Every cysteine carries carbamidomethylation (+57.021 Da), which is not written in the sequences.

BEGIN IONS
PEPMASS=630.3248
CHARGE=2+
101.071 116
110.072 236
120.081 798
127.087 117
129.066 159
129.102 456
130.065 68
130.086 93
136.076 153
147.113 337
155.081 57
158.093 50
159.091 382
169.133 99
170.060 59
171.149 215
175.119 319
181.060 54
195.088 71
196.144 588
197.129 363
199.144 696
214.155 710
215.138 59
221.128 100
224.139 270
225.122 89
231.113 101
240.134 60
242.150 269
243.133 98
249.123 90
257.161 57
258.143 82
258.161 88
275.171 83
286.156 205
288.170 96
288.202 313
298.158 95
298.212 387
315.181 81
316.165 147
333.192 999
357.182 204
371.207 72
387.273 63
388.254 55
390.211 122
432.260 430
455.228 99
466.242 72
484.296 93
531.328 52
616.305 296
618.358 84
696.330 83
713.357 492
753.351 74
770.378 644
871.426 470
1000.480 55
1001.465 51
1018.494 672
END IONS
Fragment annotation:
101.071 a1
120.081 imm. F
127.087 int. GP-CO
155.081 int. GP
158.093 y1-NH3
175.119 y1
214.155 a2
221.128 int. FT-CO
224.139 b2-H2O
225.122 b2-NH3
231.113 int. FT-H2O
242.150 b2
249.123 int. FT
357.182 y6++
371.207 b3-H2O
390.211 y3
616.305 y5
696.330 y6-NH3
713.357 y6
753.351 y7-NH3
770.378 y7
871.426 y8
1000.480 y9-H2O
1001.465 y9-NH3
1018.494 y9
Peptide call: QIFTGPPENTR
Estimated confidence: very strong
Modifications: none
Formula: C55H86N16O18
Calculated mass: 1258.6306 Da
Mass error: +3.5 ppm
Matched intensity: 45%
Source protein: Eukaryotic translation initiation factor 3 subunit C (nip-1, Q7SBD4)
Position in protein: 666-676
Order not shown by the fragments: Q1-I2, P7-E8, N9-T10

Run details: The sample was sourced from Neurospora crassa. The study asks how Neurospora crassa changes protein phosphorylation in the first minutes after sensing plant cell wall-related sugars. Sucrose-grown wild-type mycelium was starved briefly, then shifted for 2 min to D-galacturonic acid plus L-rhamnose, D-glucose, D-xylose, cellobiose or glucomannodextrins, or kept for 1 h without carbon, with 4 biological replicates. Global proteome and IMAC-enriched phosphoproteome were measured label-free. Sample details: strain: FGSC 2489; genotype: wild type; medium: Vogel's salts, pre-grown on 2% sucrose; treatment: glucomannodextrins; dose: 2 mM; time: 2 minute. Digestion of the proteins employed trypsin. The mass spectrometer was Q Exactive.